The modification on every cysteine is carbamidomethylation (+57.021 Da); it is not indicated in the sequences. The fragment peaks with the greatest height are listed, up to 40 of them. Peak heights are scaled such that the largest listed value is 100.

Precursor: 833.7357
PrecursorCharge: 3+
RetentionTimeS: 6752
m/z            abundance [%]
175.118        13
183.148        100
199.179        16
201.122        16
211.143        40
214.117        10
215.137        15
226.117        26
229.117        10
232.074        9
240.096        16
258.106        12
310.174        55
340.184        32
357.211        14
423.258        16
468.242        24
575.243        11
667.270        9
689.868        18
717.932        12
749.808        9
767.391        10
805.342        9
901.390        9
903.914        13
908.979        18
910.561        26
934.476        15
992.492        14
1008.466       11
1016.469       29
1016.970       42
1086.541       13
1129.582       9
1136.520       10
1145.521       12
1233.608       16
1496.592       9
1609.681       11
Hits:
- PIEQPQFSDSHFGNSEYLIYK (fairly confident)
Mods: none
Explained intensity: 59%
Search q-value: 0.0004
Source protein: Poly [ADP-ribose] polymerase (PARP3, A0A671UE98)
Protein's organism: Sparus aurata
Order not shown by the fragments: P1-I2, P5-Q6, F7-H11, G13-L18, Y20-K21
Peaks accounted for:
183.148,a_2
211.143,b_2
226.117,QP internal
240.096,EQ-H2O internal
258.106,EQ internal
310.174,y_2
340.184,b_3
423.258,y_3
468.242,b_4
575.243,PQFSD internal
903.914,y_15 2+
1016.469,y_17 2+
1016.970,y_17 2+ M+1
1086.541,y_9
1233.608,y_10

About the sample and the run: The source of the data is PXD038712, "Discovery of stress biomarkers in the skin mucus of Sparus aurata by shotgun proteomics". Sample: Sparus aurata. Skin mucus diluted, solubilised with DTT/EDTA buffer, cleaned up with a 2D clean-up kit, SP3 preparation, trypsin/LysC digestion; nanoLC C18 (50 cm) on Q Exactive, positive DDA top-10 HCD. Peptides were produced with trypsin as the protease. Measurements were performed with Q Exactive as the instrument.